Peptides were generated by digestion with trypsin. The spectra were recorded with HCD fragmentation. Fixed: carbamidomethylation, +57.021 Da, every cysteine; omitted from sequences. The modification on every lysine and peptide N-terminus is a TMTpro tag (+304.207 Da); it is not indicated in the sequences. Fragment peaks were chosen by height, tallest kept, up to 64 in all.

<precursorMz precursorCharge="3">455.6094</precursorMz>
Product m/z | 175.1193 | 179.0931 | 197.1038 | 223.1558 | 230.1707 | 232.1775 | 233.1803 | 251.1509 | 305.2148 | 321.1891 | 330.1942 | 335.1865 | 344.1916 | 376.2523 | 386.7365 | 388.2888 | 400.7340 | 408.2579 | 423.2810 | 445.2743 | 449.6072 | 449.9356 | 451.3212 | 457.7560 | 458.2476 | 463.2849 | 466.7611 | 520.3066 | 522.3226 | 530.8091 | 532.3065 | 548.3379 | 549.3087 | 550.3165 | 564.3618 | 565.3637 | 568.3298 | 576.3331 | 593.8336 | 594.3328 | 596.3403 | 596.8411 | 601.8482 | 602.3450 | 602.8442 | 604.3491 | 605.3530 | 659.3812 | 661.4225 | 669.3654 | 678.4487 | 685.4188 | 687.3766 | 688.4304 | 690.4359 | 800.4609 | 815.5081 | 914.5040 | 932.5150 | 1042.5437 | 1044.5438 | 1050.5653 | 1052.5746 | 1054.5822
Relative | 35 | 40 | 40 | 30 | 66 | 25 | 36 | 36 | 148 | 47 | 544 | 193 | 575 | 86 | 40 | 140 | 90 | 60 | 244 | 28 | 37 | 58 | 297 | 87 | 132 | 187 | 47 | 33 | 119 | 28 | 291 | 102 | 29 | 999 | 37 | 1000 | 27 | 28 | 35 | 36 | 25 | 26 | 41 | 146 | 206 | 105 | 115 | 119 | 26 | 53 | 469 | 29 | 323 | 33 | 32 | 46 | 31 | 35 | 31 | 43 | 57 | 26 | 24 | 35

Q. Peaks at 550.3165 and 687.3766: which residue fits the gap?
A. Peak-to-peak difference 137.0601; matches histidine (H), residue mass 137.0589.

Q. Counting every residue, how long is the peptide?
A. It has 7 residues.

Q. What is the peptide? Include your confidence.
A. ASSHLNK - 99%

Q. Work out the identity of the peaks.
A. 223.1558: internal HL-CO | 251.1509: internal HL | 305.2148: cleaved tag | 335.1865: b4-H2O++ | 344.1916: b4++ | 376.2523: b1 | 400.7340: b5++ | 408.2579: y4++ | 445.2743: b2-H2O | 449.6072: p-H2O+++ | 449.9356: p-NH3+++ | 451.3212: y1 | 457.7560: b6++ | 463.2849: b2 | 522.3226: a3 | 532.3065: b3-H2O | 548.3379: y2-NH3 | 550.3165: b3 | 565.3637: y2 | 659.3812: a4 | 661.4225: y3-NH3 | 669.3654: b4-H2O | 678.4487: y3 | 687.3766: b4 | 800.4609: b5 | 815.5081: y4 | 914.5040: b6

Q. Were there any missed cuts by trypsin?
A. No site was missed.

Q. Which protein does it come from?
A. Glutamine synthetase (Glul, P15105), residues 5 to 11.

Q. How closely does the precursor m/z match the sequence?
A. theoretical_mz=455.6096; error=-0.4 ppm.